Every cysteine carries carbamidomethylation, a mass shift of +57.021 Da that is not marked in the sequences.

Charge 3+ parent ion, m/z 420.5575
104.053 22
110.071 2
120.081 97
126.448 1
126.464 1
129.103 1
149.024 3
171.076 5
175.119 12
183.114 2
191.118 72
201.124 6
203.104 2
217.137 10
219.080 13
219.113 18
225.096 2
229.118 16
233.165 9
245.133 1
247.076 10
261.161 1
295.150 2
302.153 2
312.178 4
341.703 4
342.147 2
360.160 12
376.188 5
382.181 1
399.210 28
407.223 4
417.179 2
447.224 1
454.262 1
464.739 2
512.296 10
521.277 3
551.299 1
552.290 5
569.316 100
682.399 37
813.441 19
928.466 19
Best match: AFLDMLGLSHR [near certain]
PTMs: none | Monoisotopic mass: 1258.6492 Da | Mass error: +1.1 ppm | Share of listed intensity explained: 97% | Bond coverage: 9 of 10 | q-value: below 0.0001
Fragment assignments: 175.119 (y1) | 312.178 (y2) | 399.210 (y3) | 512.296 (y4) | 569.316 (y5) | 682.399 (y6) | 341.703 (y6++) | 813.441 (y7) | 407.223 (y7++) | 928.466 (y8) | 464.739 (y8++) | 521.277 (y9++) | 219.113 (b2) | 447.224 (b4) | 295.150 (y2-NH3) | 382.181 (y3-NH3) | 552.290 (y5-NH3) | 191.118 (a2) | 183.114 (LS-H2O internal) | 201.124 (LS internal) | 217.137 (ML-CO internal) | 219.080 (DM-CO internal) | 225.096 (SH internal) | 229.118 (LD internal) | 233.165 (FL-CO internal) | 245.133 (ML internal) | 247.076 (DM internal) | 261.161 (FL internal) | 302.153 (MLG internal) | 360.160 (LDM internal) | 376.188 (FLD internal) | 417.179 (DMLG internal) | 104.053 (immonium M) | 110.071 (immonium H) | 120.081 (immonium F)

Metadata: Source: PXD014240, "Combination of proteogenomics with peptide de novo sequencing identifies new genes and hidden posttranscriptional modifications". Species: Sordaria macrospora. Recorded for this sample: strain: R19027 (wild type); genotype: wild type; genome: PRJNA391581; material: mycelium; time: 7 days; medium: BMM liquid medium; method: trypsin digestion, pH 8. Proteins were subjected to digestion with trypsin.